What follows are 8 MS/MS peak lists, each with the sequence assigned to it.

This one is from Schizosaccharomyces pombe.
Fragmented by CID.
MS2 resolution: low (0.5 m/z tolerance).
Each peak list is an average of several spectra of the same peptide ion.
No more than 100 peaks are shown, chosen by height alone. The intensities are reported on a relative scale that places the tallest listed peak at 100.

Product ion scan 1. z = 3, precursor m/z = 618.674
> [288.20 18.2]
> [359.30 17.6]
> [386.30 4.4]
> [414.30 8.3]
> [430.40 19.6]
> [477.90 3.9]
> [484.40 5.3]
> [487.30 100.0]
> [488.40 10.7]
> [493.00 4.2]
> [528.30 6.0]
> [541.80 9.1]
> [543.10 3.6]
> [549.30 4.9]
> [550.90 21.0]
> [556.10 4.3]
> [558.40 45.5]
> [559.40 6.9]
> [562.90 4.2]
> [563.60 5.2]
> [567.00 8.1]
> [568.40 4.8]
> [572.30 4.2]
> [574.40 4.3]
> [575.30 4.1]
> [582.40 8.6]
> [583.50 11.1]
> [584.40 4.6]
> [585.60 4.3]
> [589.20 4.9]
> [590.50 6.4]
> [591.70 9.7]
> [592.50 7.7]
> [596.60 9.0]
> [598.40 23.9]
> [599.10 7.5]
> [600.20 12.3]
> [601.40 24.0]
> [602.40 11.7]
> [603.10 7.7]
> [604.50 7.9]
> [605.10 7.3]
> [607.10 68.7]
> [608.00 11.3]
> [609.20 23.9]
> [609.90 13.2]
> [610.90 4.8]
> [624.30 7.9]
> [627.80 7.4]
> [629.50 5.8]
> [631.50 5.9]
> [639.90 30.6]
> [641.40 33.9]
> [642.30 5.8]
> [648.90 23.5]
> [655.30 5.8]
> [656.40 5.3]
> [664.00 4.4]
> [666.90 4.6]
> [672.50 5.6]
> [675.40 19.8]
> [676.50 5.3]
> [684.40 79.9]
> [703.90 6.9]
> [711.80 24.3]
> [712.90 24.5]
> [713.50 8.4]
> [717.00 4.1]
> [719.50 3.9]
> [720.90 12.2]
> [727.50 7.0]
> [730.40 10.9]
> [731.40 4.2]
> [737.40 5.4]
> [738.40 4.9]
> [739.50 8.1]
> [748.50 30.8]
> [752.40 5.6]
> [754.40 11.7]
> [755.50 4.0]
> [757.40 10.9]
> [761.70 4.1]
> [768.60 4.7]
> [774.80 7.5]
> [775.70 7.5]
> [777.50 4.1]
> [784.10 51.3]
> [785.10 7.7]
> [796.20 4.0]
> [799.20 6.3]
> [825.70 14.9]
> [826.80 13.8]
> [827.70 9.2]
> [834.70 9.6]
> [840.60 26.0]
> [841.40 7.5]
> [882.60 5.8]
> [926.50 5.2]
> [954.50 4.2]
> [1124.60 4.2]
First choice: GENINIIQLETAAGAAIR
Reliability: 99%
Could also be: nothing close
Elemental formula: C79H136N24O27; Calculated mass: 1853.0007 Da; Bond coverage: 15 of 17; From protein: Probable UTP--glucose-1-phosphate uridylyltransferase (fyu1, P78811); Protein's organism: Schizosaccharomyces pombe
Fragment ions: 288.20 -> y2 | 359.30 -> y3 | 487.30 -> y5 | 558.40 -> y6 | 629.50 -> y7 | 730.40 -> y8 | 550.90 -> y11++ | 607.10 -> y12++ | 664.00 -> y13++ | 720.90 -> y14++ | 777.50 -> y15++ | 834.70 -> y16++ | 414.30 -> b4 | 528.30 -> b5 | 641.40 -> b6 | 754.40 -> b7 | 882.60 -> b8 | 1124.60 -> b10 | 562.90 -> b10++ | 648.90 -> b12++ | 684.40 -> b13++ | 712.90 -> b14++ | 748.50 -> b15++ | 784.10 -> b16++ | 840.60 -> b17++ | 598.40 -> y12-H2O++ | 825.70 -> y16-H2O++ | 737.40 -> b7-NH3 | 639.90 -> b12-H2O++ | 675.40 -> b13-H2O++ | 739.50 -> b15-H2O++ | 430.40 -> y4 or y9++ | 488.40 -> y5 iso1 | 559.40 -> y6 iso1 | 642.30 -> b6 iso1 | 731.40 -> y8 iso1 | 755.50 -> b7 iso1

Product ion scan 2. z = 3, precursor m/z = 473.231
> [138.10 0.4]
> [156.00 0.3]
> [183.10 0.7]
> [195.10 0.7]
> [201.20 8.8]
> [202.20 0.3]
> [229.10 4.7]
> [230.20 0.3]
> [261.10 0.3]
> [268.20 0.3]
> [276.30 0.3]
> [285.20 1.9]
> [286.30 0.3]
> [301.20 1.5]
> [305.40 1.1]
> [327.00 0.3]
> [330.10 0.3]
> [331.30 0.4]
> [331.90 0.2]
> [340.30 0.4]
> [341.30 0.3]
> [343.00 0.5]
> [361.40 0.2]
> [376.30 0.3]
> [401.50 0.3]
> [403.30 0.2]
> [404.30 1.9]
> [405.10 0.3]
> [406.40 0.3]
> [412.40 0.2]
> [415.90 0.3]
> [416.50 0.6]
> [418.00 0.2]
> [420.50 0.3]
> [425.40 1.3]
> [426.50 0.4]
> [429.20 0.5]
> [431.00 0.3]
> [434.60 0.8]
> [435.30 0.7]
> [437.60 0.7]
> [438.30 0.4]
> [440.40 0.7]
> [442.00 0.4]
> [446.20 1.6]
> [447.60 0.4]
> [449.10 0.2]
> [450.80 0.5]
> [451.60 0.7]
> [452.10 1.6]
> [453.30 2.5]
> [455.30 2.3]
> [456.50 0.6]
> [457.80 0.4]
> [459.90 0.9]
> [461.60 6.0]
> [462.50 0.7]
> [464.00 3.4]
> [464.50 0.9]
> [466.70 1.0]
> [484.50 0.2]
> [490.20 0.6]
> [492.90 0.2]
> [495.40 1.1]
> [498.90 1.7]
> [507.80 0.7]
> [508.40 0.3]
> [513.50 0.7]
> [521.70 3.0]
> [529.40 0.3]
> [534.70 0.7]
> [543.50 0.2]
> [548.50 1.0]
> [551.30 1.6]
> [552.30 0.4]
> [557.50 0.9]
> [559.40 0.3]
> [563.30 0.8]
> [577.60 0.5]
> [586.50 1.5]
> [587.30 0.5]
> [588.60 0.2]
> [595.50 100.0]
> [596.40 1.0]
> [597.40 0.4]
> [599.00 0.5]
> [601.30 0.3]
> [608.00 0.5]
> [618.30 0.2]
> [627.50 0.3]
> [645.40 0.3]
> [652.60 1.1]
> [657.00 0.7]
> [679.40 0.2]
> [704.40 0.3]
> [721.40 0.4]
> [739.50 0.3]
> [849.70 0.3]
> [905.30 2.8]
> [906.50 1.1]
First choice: DLFHPEQM(ox)VTGK
Reliability: 99%
Could also be: nothing close
Elemental formula: C62H96N16O20S; Calculated mass: 1416.6708 Da; Bond coverage: 3 of 11; From protein: Tubulin alpha-1 chain (nda2, P04688); Protein's organism: Schizosaccharomyces pombe
Fragment ions: 453.30 -> y8++ | 521.70 -> y9++ | 595.50 -> y10++ | 229.10 -> b2 | 201.20 -> a2

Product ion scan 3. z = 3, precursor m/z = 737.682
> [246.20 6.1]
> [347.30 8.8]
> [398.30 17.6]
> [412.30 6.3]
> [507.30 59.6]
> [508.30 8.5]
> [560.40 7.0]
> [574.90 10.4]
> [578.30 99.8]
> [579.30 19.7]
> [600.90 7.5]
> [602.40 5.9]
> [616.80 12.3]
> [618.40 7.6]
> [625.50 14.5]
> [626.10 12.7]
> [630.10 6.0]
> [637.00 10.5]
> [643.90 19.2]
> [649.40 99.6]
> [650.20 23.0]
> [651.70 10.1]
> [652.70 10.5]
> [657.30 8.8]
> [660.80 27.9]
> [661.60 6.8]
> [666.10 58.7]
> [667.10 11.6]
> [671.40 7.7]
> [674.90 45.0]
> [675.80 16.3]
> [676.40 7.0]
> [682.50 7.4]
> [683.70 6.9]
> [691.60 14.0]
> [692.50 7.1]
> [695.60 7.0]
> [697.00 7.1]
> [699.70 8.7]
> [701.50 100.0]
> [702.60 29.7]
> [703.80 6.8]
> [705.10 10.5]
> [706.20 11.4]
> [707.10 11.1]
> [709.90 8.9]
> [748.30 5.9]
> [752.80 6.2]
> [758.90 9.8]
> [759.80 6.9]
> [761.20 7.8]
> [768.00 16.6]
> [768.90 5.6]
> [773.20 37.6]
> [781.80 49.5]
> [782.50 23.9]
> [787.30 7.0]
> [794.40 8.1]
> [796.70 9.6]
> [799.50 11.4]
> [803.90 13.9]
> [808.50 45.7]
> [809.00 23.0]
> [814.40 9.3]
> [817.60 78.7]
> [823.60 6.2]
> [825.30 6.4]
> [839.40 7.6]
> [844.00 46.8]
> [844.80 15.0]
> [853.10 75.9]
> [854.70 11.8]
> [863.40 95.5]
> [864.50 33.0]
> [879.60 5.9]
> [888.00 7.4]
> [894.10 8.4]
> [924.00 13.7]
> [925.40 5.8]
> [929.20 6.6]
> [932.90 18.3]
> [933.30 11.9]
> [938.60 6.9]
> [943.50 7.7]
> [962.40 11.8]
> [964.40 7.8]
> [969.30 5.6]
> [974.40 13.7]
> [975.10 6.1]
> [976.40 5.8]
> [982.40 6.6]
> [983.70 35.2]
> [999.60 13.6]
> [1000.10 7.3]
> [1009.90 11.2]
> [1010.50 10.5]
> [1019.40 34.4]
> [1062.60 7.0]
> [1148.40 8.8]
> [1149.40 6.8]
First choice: FIC(cam)HLGAGYETVDVAAC(cam)TAR
Reliability: 99%
Could also be: nothing close
Elemental formula: C95H147N27O30S2; Calculated mass: 2210.0249 Da; Bond coverage: 10 of 19; From protein: Putative 2-hydroxyacid dehydrogenase UNK4.10 (SPAC2E11.10, O14075); Protein's organism: Schizosaccharomyces pombe
Fragment ions: 246.20 -> y2 | 347.30 -> y3 | 507.30 -> y4 | 578.30 -> y5 | 649.40 -> y6 | 863.40 -> y8 | 962.40 -> y9 | 671.40 -> b5 | 799.50 -> b7 | 574.90 -> b10++ | 625.50 -> b11++ | 674.90 -> b12++ | 781.80 -> b14++ | 817.60 -> b15++ | 853.10 -> b16++ | 932.90 -> b17++ | 983.70 -> b18++ | 808.50 -> b15-H2O++ | 844.00 -> b16-H2O++ | 924.00 -> b17-H2O++ | 1019.40 -> b19++ or b9 | 508.30 -> y4 iso1 | 579.30 -> y5 iso1 | 864.50 -> y8 iso1

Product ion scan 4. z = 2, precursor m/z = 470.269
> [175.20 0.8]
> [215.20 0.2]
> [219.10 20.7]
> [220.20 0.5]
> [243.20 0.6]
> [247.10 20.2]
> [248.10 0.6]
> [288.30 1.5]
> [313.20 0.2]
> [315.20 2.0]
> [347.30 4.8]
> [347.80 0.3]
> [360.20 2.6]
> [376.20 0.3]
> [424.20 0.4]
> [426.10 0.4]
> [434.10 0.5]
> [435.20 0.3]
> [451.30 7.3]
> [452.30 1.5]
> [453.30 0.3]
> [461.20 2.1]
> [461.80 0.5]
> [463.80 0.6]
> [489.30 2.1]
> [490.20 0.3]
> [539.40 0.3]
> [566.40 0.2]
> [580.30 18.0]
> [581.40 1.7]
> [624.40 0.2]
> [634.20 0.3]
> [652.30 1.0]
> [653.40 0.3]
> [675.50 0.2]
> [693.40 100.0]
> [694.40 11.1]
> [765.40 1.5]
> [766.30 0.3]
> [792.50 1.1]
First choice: FVIEYLR
Reliability: 99%
Could also be: nothing close
Elemental formula: C46H70N10O11; Calculated mass: 938.5226 Da; Bond coverage: 3 of 6; From protein: Uncharacterized helicase C694.02 (SPAC694.02, Q9P7T8); Protein's organism: Schizosaccharomyces pombe
Fragment ions: 451.30 -> y3 | 580.30 -> y4 | 693.40 -> y5 | 347.30 -> y5++ | 247.10 -> b2 | 360.20 -> b3 | 489.30 -> b4 | 219.10 -> a2 | 452.30 -> y3 iso1 | 490.20 -> b4 iso1 | 581.40 -> y4 iso1 | 694.40 -> y5 iso1

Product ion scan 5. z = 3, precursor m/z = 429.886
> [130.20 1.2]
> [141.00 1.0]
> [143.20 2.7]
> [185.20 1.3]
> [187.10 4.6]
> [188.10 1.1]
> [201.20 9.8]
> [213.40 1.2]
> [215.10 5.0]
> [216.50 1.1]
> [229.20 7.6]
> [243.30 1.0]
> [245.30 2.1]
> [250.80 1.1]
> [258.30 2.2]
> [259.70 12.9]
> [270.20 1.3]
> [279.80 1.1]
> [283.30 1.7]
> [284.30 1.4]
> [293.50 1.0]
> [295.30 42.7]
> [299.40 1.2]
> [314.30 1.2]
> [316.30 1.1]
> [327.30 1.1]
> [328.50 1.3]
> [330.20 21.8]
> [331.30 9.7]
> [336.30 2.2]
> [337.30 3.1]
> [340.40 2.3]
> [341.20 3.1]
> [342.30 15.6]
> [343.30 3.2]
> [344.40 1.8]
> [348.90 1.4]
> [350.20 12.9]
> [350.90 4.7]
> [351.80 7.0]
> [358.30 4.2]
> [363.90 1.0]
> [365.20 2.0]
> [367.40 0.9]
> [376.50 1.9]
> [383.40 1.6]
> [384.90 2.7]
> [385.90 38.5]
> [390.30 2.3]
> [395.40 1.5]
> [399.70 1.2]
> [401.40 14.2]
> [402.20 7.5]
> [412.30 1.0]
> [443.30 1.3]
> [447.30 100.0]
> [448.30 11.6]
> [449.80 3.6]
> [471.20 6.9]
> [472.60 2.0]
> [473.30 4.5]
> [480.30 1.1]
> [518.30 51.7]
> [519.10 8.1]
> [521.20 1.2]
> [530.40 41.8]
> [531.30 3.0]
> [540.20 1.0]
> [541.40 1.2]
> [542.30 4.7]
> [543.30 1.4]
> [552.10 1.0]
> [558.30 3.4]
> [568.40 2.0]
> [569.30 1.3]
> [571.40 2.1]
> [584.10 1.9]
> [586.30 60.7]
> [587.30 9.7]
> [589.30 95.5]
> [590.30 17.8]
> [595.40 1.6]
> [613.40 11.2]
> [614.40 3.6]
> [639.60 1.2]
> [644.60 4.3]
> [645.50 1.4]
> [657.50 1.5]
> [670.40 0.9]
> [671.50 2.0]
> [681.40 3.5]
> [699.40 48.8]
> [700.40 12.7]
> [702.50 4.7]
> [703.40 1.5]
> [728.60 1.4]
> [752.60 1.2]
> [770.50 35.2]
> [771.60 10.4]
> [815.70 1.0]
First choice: DIDELIAAGNEK
Reliability: 99%
Could also be: nothing close
Elemental formula: C54H90N14O22; Calculated mass: 1286.6354 Da; Bond coverage: 6 of 11
Fragment ions: 390.30 -> y3 | 447.30 -> y4 | 518.30 -> y5 | 259.70 -> y5++ | 589.30 -> y6 | 295.30 -> y6++ | 702.50 -> y7 | 351.80 -> y7++ | 530.40 -> y10++ | 229.20 -> b2 | 586.30 -> b5 | 699.40 -> b6 | 350.20 -> b6++ | 770.50 -> b7 | 385.90 -> b7++ | 449.80 -> b9++ | 681.40 -> b6-H2O | 341.20 -> b6-H2O++ | 201.20 -> a2 | 558.30 -> a5 | 448.30 -> y4 iso1 | 587.30 -> b5 iso1 | 590.30 -> y6 iso1 | 700.40 -> b6 iso1 | 703.40 -> y7 iso1 | 771.60 -> b7 iso1

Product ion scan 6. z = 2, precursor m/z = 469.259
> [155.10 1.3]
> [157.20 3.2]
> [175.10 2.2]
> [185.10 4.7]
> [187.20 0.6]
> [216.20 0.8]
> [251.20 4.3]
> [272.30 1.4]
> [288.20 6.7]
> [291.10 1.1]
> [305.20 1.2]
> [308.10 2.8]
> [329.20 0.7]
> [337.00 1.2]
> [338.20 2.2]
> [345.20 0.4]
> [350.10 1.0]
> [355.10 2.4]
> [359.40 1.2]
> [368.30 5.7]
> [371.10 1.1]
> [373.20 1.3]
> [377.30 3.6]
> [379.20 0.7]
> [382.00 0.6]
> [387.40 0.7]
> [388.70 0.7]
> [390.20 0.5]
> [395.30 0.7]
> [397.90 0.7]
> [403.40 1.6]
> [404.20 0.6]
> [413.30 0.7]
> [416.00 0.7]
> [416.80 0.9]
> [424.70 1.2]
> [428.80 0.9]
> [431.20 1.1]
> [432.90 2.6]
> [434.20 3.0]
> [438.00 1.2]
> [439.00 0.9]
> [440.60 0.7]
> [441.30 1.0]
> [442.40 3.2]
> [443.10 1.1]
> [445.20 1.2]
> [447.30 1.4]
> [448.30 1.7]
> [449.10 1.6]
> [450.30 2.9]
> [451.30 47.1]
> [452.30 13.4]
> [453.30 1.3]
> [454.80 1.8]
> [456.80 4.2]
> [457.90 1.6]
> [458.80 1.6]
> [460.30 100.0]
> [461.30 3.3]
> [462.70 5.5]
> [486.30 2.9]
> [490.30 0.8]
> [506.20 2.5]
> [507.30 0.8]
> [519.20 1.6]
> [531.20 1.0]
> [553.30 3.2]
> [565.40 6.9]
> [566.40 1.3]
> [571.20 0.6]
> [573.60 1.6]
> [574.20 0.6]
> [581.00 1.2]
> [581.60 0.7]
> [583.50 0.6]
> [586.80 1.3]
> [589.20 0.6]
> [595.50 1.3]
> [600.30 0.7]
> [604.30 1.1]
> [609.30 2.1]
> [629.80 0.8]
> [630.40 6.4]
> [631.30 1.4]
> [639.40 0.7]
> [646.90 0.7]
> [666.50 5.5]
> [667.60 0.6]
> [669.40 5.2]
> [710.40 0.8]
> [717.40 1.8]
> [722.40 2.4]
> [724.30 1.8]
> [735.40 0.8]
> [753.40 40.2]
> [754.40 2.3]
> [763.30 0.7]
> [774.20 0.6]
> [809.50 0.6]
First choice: ALSTINYR
Reliability: 99%
Could also be: nothing close
Elemental formula: C41H68N12O13; Calculated mass: 936.5029 Da; Bond coverage: 6 of 7; From protein: rRNA biogenesis protein rrp5 (rrp5, O74835); Protein's organism: Schizosaccharomyces pombe
Fragment ions: 175.10 -> y1 | 338.20 -> y2 | 452.30 -> y3 | 565.40 -> y4 | 666.50 -> y5 | 753.40 -> y6 | 377.30 -> y6++ | 185.10 -> b2 | 486.30 -> b5 | 460.30 -> parent-H2O++ | 453.30 -> y3 iso1 | 566.40 -> y4 iso1 | 667.60 -> y5 iso1 | 754.40 -> y6 iso1

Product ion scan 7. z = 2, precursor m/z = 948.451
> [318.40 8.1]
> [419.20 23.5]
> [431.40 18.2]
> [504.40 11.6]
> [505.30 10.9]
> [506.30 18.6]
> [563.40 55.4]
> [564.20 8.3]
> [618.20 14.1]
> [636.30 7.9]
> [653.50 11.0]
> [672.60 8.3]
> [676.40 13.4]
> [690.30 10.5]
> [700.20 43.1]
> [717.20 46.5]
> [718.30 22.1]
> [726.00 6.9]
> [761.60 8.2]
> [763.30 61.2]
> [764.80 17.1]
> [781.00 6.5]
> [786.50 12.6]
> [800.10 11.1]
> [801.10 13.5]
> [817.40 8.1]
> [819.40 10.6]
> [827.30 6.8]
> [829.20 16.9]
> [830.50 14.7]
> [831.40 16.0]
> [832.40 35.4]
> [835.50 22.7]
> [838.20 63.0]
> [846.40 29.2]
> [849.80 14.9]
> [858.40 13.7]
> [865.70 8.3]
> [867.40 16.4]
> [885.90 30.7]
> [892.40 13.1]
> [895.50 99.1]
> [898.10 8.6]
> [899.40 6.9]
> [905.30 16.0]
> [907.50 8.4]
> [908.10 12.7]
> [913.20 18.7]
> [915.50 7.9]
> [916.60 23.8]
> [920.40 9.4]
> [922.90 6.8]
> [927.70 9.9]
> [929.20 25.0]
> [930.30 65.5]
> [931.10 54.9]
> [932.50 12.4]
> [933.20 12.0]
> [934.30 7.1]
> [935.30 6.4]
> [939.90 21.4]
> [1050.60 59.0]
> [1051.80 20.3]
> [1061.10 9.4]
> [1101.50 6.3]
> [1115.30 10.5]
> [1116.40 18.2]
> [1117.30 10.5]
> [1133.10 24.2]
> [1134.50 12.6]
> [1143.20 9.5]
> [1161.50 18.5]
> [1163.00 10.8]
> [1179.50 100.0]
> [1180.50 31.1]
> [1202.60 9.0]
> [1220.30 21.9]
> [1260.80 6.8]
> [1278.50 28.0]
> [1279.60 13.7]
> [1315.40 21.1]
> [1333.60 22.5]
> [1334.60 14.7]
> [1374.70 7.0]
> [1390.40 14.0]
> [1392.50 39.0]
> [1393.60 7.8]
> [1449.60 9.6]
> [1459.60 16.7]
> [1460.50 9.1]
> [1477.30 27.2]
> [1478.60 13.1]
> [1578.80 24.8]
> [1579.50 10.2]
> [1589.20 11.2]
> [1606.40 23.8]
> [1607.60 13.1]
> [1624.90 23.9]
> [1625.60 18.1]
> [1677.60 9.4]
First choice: AM(ox)VWNVETGESLGSFPR
Reliability: 99%
Could also be: nothing close
Elemental formula: C83H126N22O27S; Calculated mass: 1894.8883 Da; Bond coverage: 12 of 16; From protein: Protein transport protein sec31 (sec31, O13637); Protein's organism: Schizosaccharomyces pombe
Fragment ions: 419.20 -> y3 | 506.30 -> y4 | 563.40 -> y5 | 676.40 -> y6 | 763.30 -> y7 | 892.40 -> y8 | 1050.60 -> y10 | 1179.50 -> y11 | 1278.50 -> y12 | 1392.50 -> y13 | 1578.80 -> y14 | 1677.60 -> y15 | 504.40 -> b4 | 618.20 -> b5 | 717.20 -> b6 | 846.40 -> b7 | 1220.30 -> b11 | 1333.60 -> b12 | 1390.40 -> b13 | 1161.50 -> y11-H2O | 1260.80 -> y12-H2O | 1374.70 -> y13-H2O | 781.00 -> y14-H2O++ | 700.20 -> b6-NH3 | 829.20 -> b7-NH3 | 930.30 -> b8-NH3 | 1116.40 -> b10-NH3 | 1202.60 -> b11-H2O | 1459.60 -> b14-H2O | 718.30 -> b6 iso1 | 1117.30 -> b10-NH3 iso1 | 1180.50 -> y11 iso1 | 1279.60 -> y12 iso1 | 1334.60 -> b12 iso1 | 1393.60 -> y13 iso1 | 1460.50 -> b14-H2O iso1

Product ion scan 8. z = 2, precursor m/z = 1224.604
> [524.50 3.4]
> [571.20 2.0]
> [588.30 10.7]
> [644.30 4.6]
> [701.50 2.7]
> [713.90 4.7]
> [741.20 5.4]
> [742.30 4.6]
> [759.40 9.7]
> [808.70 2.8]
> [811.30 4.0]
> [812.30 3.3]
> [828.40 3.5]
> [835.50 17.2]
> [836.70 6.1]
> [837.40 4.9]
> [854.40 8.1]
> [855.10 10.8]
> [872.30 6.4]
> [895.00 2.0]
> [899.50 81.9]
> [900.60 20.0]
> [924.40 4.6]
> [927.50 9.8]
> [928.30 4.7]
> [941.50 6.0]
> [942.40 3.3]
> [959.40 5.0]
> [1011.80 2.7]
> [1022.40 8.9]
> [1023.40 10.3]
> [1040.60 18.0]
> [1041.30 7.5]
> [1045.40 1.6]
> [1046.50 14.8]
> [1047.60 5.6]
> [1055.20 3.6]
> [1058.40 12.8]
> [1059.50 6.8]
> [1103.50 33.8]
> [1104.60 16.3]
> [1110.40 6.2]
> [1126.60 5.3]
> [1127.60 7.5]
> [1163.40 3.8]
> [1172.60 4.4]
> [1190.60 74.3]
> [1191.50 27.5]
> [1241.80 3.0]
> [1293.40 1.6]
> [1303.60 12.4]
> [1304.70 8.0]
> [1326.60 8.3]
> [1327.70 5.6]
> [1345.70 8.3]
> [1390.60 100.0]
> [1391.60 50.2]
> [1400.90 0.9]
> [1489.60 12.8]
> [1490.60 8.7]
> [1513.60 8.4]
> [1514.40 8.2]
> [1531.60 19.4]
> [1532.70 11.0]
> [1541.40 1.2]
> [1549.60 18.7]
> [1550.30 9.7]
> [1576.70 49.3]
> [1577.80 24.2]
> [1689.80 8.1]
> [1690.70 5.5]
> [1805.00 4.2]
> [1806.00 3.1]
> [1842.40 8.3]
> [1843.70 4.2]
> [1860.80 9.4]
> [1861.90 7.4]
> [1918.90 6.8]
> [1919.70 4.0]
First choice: IDATENDISVSISGFPTIM(ox)FFK
Reliability: 99%
Could also be: nothing close
Elemental formula: C111H170N24O36S; Calculated mass: 2447.1930 Da; Bond coverage: 14 of 21; From protein: Putative protein disulfide-isomerase C1F5.02 (SPAC1F5.02, Q10057); Protein's organism: Schizosaccharomyces pombe
Fragment ions: 588.30 -> y4 | 701.50 -> y5 | 899.50 -> y7 | 1046.50 -> y8 | 1103.50 -> y9 | 1190.60 -> y10 | 1303.60 -> y11 | 1390.60 -> y12 | 1489.60 -> y13 | 1576.70 -> y14 | 1689.80 -> y15 | 1805.00 -> y16 | 1918.90 -> y17 | 1110.40 -> y20++ | 644.30 -> b6 | 759.40 -> b7 | 872.30 -> b8 | 959.40 -> b9 | 1058.40 -> b10 | 1345.70 -> b13 | 1549.60 -> b15 | 1860.80 -> b18 | 571.20 -> y4-NH3 | 1172.60 -> y10-H2O | 741.20 -> b7-H2O | 854.40 -> b8-H2O | 941.50 -> b9-H2O | 1040.60 -> b10-H2O | 1041.30 -> b10-NH3 | 1127.60 -> b11-H2O | 1531.60 -> b15-H2O | 1843.70 -> b18-NH3 | 900.60 -> y7 iso1 | 1047.60 -> y8 iso1 | 1059.50 -> b10 iso1 | 1104.60 -> y9 iso1 | 1191.50 -> y10 iso1 | 1304.70 -> y11 iso1 | 1391.60 -> y12 iso1 | 1490.60 -> y13 iso1 | 1577.80 -> y14 iso1 | 1690.70 -> y15 iso1 | 1806.00 -> y16 iso1 | 1861.90 -> b18 iso1